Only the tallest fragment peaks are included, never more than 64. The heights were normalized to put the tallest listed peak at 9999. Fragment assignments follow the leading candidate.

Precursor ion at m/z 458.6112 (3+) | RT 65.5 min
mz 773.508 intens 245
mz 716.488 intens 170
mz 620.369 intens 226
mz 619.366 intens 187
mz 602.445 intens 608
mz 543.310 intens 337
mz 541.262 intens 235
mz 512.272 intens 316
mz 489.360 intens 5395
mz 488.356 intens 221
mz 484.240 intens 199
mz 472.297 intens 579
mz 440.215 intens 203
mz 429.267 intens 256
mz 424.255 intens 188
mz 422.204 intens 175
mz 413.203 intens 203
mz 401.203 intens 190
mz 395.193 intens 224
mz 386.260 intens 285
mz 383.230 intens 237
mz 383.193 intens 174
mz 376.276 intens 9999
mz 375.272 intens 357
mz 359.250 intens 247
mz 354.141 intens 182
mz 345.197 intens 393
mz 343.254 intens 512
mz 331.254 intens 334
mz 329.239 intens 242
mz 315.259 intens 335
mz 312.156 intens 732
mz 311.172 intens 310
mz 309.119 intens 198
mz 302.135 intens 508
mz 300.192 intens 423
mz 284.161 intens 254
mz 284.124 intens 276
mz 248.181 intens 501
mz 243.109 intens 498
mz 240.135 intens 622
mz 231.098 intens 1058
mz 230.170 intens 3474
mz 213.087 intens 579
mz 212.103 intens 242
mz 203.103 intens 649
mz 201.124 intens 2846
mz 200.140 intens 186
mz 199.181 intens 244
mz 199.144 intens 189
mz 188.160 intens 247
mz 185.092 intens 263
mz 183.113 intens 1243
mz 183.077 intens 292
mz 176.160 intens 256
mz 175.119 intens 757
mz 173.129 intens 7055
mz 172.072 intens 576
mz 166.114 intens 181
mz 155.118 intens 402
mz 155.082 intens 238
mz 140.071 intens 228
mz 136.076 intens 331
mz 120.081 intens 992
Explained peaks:
y1 +K[TMT6plex]	376.276
y2 +L	489.360
y3 +L	602.445
y4 +N	716.488
y5 +G	773.508
b2 +TV	201.124
b3 +V	300.192
y1-NH3	359.250
b2-H2O	183.113
b4-H2O	383.230
b5-H2O	512.272
a2	173.129
internal GN	172.072
internal VV	199.144
internal TE-CO	203.103
internal TE-H2O	213.087
internal TE	231.098
internal AGN	243.109
internal TEA-H2O	284.124
internal TEA	302.135
internal VTEA	401.203
whole tag	230.170
Best candidate: TVVTEAGNLLK[TMT6plex] (prob. 99%)
PTMs: a TMT 6/10/11-plex tag on K11
Elemental formula: C58[13C]4H109N14[15N]O19
Calculated monoisotopic mass: 1372.8129 Da
Precursor error: -0.8 ppm
Precursor neutral mass: 1372.812 Da

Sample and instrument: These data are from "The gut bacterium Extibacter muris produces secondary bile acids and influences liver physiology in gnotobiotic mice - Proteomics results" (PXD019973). The sample is from Mus musculus. The sample: material: liver. Peptides were generated by digestion with trypsin. Spectra were acquired on Q Exactive HF.